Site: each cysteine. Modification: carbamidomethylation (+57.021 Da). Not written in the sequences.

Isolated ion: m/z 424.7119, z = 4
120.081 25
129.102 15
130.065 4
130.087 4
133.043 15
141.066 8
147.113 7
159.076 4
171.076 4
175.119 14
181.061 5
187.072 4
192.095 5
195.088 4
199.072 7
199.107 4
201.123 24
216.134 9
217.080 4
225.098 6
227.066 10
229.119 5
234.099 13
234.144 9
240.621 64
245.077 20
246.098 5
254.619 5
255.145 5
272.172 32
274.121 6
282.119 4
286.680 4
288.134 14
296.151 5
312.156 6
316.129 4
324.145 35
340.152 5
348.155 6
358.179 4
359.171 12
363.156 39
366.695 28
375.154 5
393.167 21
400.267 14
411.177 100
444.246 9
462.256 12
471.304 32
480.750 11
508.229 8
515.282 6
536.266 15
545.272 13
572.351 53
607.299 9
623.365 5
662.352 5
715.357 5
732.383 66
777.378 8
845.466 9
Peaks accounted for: y1 at 175.12 | y2 at 272.17 | y3 at 400.27 | y4 at 471.30 | y5 at 572.35 | y5^2 at 286.68 | y6 at 732.38 | y6^2 at 366.70 | y7 at 845.47 | y8^2 at 480.75 | y9^2 at 545.27 | b2 at 324.15 | b3 at 411.18 | b4 at 508.23 | b4^2 at 254.62 | b5 at 607.30 | y2-NH3 at 255.15 | y6-NH3 at 715.36 | y6-NH3^2 at 358.18 | y9-H2O^2 at 536.27 | b3-H2O at 393.17 | a2 at 296.15 | internal VE-CO at 201.12 | internal ED-CO at 217.08 | internal ED-H2O at 227.07 | internal VE at 229.12 | internal ED at 245.08 | internal WS at 274.12 | imm(C(cam)) at 133.04
Leading candidate: HWSPVEDICTAKPR
Confidence: very strong
Chemical formula: C74H114N22O22S; Precursor mass error: -0.8 ppm; Explained intensity: 62%; Cleavages seen: 12 of 13; Protein: Antithrombin-III (SERPINC1, A0A452RZB4); Protein positions: 33-46; Neutral mass: 1694.818 Da; Order not shown by the fragments: H1-W2

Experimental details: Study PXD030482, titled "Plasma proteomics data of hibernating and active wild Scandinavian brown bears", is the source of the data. Sample species: Ursus arctos arctos. Conditions of this sample: material: blood plasma (EDTA); extract: 50K MWCO filter permeate. Protease used: trypsin. Which instrument and fragmentation? Q Exactive HF and HCD.